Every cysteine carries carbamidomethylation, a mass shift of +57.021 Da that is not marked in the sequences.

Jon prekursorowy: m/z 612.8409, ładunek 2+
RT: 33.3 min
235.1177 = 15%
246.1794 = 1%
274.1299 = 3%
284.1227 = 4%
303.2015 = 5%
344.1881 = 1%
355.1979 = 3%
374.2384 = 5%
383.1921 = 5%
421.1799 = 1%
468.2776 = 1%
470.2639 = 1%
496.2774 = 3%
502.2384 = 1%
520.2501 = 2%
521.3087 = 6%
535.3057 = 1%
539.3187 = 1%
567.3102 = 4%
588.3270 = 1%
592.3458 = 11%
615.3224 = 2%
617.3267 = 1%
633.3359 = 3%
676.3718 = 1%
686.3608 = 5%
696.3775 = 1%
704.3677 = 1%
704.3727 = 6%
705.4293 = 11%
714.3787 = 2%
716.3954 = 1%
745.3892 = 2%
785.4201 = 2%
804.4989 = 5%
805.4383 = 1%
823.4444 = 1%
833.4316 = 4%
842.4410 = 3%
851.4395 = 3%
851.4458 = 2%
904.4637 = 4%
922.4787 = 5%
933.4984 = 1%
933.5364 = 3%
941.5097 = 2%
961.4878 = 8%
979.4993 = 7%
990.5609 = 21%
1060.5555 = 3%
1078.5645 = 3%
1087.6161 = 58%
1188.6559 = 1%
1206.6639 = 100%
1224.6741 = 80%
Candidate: HPGEVLAFAGVK
Estimated confidence: very high
Molecular formula: C57H89N15O15
Calculated mass: 1223.6663 Da
Backbone bonds with an ion: 11 of 11
From protein: Methyltransferase (CCNA_01415, A0A0H3C813)
Residues: 63-74
Precursor neutral mass: 1223.667 Da
Order not shown by the fragments: none
Peak identities: 235.1177 -> b2 | 246.1794 -> y2 | 274.1299 -> b3-18 | 284.1227 -> int PGE | 303.2015 -> y3 | 374.2384 -> y4 | 383.1921 -> int PGEV | 421.1799 -> b4 | 496.2774 -> int PGEVL | 502.2384 -> b5-18 | 520.2501 -> b5 | 521.3087 -> y5 | 535.3057 -> y11-18^2 | 567.3102 -> int PGEVLA | 592.3458 -> y6 | 615.3224 -> b6-18 | 633.3359 -> b6 | 686.3608 -> b7-18 | 704.3727 -> b7 | 705.4293 -> y7 | 804.4989 -> y8 | 823.4444 -> a8 | 833.4316 -> b8-18 | 851.4395 -> b8 | 904.4637 -> b9-18 | 922.4787 -> b9 | 933.5364 -> y9 | 961.4878 -> b10-18 | 979.4993 -> b10 | 990.5609 -> y10 | 1060.5555 -> b11-18 | 1078.5645 -> b11 | 1087.6161 -> y11 | 1224.6741 -> p

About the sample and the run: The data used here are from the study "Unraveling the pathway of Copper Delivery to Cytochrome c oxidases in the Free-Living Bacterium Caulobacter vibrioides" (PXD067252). The biological material was derived from Caulobacter vibrioides NA1000. Conditions of this sample: strain: NA1000; material: whole cells. Digest: trypsin. Acquired on timsTOF Pro.